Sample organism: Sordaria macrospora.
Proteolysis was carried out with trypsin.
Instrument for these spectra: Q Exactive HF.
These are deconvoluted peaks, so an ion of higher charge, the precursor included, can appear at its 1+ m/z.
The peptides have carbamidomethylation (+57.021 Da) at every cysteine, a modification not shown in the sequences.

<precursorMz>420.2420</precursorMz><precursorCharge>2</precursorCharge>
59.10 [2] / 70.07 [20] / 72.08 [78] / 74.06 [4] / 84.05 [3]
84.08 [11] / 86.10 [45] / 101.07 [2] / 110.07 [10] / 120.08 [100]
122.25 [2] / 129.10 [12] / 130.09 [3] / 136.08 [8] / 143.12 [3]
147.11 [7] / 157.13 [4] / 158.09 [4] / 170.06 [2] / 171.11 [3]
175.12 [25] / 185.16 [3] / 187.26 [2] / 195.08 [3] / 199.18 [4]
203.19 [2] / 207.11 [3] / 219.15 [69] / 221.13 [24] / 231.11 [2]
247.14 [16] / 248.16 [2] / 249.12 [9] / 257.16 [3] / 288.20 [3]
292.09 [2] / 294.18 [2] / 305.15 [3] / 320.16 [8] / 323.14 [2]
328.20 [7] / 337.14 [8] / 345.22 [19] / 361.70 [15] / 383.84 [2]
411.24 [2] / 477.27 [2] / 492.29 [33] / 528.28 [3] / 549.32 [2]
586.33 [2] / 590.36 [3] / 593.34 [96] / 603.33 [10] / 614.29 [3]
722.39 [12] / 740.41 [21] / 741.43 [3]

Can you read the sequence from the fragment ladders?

With m/z 420.2420 and charge 2+, the precursor has a neutral mass of 838.469 Da.

y ladder (C-terminus first), start = water + proton (19.018):
y1 175.12: +156.10 = R
y3 345.22: +170.10 = possibly A + V, or G + L/I (order not shown)
y4 492.29: +147.07 = F
y5 593.34: +101.05 = T
y6 740.41: +147.07 = F
What is left from the last y ion to MH+: 99.07 = V

Sequence with mass gaps: VFTF<170.10>R.

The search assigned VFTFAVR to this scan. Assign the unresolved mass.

Gap 170.10 -> AV (170.106)
Whole peptide: calculated 838.470 Da, measured 838.469.

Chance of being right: 99%
Ion assignments: 72.08 immonium V; 74.06 immonium T; 120.08 immonium F; 143.12 int. AV-CO; 158.09 y(1)-NH3; 171.11 int. AV; 175.12 y(1); 219.15 a(2); 221.13 int. FT-CO; 231.11 int. FT-H2O; 247.14 b(2); 249.12 int. FT; 257.16 y(2)-NH3; 320.16 int. TFA; 328.20 y(3)-NH3; 345.22 y(3); 361.70 y(6)-H2O(2+); 411.24 p-H2O(2+); 492.29 y(4); 593.34 y(5); 740.41 y(6)